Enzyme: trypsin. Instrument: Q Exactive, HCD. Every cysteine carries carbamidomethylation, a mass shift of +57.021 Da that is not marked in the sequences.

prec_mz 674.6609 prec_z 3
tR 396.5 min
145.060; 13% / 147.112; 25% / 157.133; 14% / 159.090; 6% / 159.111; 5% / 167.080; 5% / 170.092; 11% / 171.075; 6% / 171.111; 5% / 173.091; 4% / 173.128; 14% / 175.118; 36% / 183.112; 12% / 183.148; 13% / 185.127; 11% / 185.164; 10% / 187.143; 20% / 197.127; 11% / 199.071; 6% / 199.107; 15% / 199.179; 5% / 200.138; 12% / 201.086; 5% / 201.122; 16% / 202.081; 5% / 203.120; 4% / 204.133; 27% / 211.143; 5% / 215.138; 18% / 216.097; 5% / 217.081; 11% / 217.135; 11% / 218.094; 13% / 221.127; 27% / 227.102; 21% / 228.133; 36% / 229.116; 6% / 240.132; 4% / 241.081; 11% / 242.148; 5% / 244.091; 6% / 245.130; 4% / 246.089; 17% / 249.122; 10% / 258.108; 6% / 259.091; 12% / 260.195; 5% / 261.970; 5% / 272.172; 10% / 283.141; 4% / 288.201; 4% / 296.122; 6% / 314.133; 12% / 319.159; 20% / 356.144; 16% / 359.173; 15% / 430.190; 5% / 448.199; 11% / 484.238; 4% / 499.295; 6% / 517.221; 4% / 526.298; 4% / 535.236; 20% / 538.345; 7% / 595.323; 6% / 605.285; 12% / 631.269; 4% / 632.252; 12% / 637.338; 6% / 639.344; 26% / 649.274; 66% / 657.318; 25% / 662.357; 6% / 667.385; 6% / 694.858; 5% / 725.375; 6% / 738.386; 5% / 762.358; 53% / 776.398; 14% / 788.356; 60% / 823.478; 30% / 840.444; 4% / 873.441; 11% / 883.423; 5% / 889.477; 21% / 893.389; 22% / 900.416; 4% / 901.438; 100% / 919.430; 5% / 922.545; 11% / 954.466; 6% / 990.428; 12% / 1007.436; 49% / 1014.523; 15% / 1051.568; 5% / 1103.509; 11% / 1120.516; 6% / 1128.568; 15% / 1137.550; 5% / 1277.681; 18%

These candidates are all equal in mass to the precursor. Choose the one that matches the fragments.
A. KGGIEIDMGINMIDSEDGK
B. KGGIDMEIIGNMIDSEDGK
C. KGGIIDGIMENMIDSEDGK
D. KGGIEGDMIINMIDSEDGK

The answer is D. Tally of matched b and y ions: 8 for A, 7 for B, 7 for C and 10 for D.

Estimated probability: 90%
Annotation: y1 = 147.112 | y2 = 204.133 | y3 = 319.159 | y4 = 448.199 | y5 = 535.236 | b7 = 657.318 | b8 = 788.356 | b9 = 901.438 | b10 = 1014.523 | b11 = 1128.568 | y4-H2O = 430.190 | y5-H2O = 517.221 | y6-H2O = 632.252 | y10-H2O = 1103.509 | b9-H2O = 883.423 | a9 = 873.441 | int GGI = 228.133 | int INM = 359.173